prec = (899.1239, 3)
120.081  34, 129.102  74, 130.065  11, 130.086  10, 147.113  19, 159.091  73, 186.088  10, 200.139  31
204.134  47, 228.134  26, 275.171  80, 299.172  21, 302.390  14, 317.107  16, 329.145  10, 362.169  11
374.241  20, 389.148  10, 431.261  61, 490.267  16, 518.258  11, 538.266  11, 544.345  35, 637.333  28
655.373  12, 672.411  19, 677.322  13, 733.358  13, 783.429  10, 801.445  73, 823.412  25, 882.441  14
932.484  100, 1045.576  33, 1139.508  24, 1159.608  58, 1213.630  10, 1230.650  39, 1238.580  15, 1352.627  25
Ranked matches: {"FKFDVWSNDVNLANLMEQLGVAGK": "very high"}
PTMs: none | Molecular formula: C122H187N31O36S | Theoretical neutral mass: 2694.3476 Da | Backbone bonds with an ion: 17 of 23 | Measured neutral mass: 2694.350 Da
Matched peaks: 147.113 (y1), 204.134 (y2), 275.171 (y3), 374.241 (y4), 431.261 (y5), 544.345 (y6), 801.445 (y8), 932.484 (y9), 1045.576 (y10), 1159.608 (y11), 1230.650 (y12), 538.266 (b4), 637.333 (b5), 823.412 (b6), 1139.508 (b9), 1238.580 (b10), 1352.627 (b11), 733.358 (b12++), 882.441 (b15++), 129.102 (y1-H2O), 130.086 (y1-NH3), 655.373 (y7-NH3), 783.429 (y8-H2O), 1213.630 (y12-NH3), 186.088 (internal-AN), 200.139 (internal-NL-CO), 228.134 (internal-NL), 299.172 (internal-NLA), 317.107 (internal-SND), 329.145 (internal-NDV), 362.169 (internal-FDV), 389.148 (internal-MEQ), 490.267 (internal-KFDV), 120.081 (imm. F), 159.091 (imm. W)

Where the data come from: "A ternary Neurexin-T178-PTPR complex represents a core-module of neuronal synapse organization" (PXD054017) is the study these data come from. Species in the dataset: Mus musculus and Rattus norvegicus. The sample: material: brain membrane fraction; treatment: none (input membranes); method: Q Exactive HF-X, HCD top25. Proteins were proteolysed with trypsin. The data were collected using HCD fragmentation.